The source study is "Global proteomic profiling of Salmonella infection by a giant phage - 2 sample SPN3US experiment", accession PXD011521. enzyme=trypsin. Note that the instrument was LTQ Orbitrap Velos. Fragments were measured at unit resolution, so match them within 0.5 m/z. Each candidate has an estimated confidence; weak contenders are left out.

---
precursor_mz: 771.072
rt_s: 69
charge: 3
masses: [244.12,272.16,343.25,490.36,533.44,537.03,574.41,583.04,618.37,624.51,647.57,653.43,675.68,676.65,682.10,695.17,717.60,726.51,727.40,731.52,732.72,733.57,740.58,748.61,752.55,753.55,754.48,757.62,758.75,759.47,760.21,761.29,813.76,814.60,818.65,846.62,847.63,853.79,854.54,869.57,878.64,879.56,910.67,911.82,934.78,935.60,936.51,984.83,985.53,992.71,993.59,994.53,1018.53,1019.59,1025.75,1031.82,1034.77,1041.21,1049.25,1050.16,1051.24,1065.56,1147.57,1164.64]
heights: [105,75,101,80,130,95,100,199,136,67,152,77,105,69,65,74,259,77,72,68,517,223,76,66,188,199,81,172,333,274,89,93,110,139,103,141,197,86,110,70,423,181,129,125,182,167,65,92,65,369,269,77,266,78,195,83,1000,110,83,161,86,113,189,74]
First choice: ADVLAKPAVEAVEN(deam)GDIQFVPK, firm
PTMs: deamidation on N14; Calculated monoisotopic mass: 2310.2107 Da; Measured neutral mass: 2310.194 Da
Peaks accounted for: 1034.77 [b(20)++] | 1018.53 [y(9)] | 583.04 [b(12)++] | 847.63 [b(17)++ or b(9)-H2O] | 1025.75 [b(20)-H2O++] | 1147.57 [y(10)] | 647.57 [b(13)++] | 846.62 [y(7)] | 618.37 [y(5)] | 533.44 [b(11)++] | 1065.56 [b(11)] | 244.12 [y(2)] | 343.25 [y(3)] | 490.36 [y(4)] | 1019.59 [y(9) M+1] | 1164.64 [b(12)] | 731.52 [y(6)]